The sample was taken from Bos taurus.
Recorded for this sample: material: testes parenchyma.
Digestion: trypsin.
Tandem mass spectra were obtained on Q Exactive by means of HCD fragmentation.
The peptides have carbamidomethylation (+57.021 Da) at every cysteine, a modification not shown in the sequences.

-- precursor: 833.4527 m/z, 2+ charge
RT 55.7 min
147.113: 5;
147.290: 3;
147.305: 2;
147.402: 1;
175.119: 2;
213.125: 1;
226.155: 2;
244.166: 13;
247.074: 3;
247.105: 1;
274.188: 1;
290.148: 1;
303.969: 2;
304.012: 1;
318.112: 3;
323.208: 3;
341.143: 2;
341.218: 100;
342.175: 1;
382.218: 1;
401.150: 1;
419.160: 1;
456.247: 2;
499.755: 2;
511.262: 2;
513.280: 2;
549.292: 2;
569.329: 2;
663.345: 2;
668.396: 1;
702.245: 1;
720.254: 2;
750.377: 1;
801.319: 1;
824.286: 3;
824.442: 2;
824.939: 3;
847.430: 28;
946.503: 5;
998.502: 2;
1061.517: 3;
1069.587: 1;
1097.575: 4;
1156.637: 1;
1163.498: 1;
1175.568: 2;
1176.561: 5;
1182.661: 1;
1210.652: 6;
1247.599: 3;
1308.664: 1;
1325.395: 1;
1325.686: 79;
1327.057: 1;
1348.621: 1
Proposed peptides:
1. GPAREPQVYVLDPPK, confident, 99%
Mods: none
Molecular formula: C76H120N20O22
Calculated mass: 1664.8886 Da
Error: +1.3 ppm
Matched intensity: 72%
Backbone bonds with an ion: 8 of 14
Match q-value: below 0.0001
Neutral mass: 1664.891 Da
Fragment assignments: 147.11 is y1, 226.16 is y2-H2O, 244.17 is y2, 323.21 is y3-H2O, 341.22 is y3, 382.22 is b4, 456.25 is y4, 499.76 is b9++, 511.26 is b5, 549.29 is b10++, 569.33 is y5, 663.35 is b12++, 668.40 is y6, 824.44 is precursor-H2O++, 824.94 is precursor-NH3++, 998.50 is b9, 1097.58 is b10, 1182.66 is a11, 1210.65 is b11, 1308.66 is b12-NH3, 1325.69 is b12